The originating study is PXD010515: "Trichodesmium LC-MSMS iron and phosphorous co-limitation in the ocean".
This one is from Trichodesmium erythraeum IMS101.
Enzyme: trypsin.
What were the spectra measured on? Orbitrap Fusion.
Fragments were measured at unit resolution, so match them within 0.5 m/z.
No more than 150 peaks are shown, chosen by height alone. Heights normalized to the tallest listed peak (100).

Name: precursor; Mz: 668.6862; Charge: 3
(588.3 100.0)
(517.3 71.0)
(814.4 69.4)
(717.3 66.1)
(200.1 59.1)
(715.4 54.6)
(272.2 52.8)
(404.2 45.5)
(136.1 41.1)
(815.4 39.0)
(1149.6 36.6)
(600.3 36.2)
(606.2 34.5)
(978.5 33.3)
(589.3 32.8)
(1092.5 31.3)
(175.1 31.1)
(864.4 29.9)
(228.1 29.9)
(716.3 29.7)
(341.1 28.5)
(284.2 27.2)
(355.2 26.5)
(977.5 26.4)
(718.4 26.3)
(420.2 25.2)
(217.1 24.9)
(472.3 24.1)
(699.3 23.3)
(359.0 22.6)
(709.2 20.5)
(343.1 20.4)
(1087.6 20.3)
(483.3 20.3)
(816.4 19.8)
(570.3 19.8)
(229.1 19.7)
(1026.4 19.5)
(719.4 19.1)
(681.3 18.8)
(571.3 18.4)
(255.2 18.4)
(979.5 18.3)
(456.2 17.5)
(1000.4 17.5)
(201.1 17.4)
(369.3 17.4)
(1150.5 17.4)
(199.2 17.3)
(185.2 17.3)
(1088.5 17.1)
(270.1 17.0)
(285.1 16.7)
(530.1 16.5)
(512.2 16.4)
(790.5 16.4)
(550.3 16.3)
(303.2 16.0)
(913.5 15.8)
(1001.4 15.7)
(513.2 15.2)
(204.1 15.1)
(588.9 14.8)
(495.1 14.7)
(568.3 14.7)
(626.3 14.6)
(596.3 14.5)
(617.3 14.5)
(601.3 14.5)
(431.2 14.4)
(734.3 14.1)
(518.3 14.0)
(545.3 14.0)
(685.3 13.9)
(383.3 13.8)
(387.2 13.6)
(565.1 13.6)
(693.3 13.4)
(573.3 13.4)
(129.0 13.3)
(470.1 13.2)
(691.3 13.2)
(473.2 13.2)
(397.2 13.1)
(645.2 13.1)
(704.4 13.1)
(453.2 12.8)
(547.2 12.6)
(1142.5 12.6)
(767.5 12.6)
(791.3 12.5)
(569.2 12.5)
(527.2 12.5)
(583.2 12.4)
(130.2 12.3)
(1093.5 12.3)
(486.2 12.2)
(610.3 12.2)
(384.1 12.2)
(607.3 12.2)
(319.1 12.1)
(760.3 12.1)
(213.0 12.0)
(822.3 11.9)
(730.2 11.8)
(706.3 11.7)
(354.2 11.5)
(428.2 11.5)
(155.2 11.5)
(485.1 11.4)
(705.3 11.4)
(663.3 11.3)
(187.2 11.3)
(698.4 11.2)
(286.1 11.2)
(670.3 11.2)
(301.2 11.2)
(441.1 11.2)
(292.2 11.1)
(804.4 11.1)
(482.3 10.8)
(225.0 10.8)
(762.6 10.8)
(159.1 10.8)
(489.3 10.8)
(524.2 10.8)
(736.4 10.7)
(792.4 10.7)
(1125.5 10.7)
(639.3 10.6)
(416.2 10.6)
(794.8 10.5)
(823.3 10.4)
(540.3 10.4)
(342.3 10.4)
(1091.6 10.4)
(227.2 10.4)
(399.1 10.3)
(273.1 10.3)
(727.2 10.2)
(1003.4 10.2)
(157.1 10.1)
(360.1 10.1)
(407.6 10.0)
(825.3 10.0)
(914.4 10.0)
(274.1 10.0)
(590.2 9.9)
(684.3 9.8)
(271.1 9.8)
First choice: NIIGGIDAYSSVVDQSIPR 99%
PTMs: none
Mass error: +2.2 ppm
Share of listed intensity explained: 22%
Bonds covered: 11 of 18
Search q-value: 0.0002
Protein: Rhodanese-like (Tery_0713, Q118C8)
Neutral mass: 2003.037 Da
Order taken from the database: N1-I2, G4-I6, D7-Y9, S16-I17
Ion assignments: 136.1 is immonium Y | 175.1 is y1 | 200.1 is a2 | 228.1 is b2 | 272.2 is y2 | 341.1 is b3 | 472.3 is y4 | 550.3 is b6-H2O | 568.3 is b6 | 600.3 is y5 | 601.3 is y5 iso1 | 715.4 is y6 | 716.3 is y6 iso1 | 814.4 is y7 | 815.4 is y7 iso1 | 913.5 is y8 | 914.4 is y8 iso1 | 1087.6 is y10 | 1088.5 is y10 iso1 | 1091.6 is b11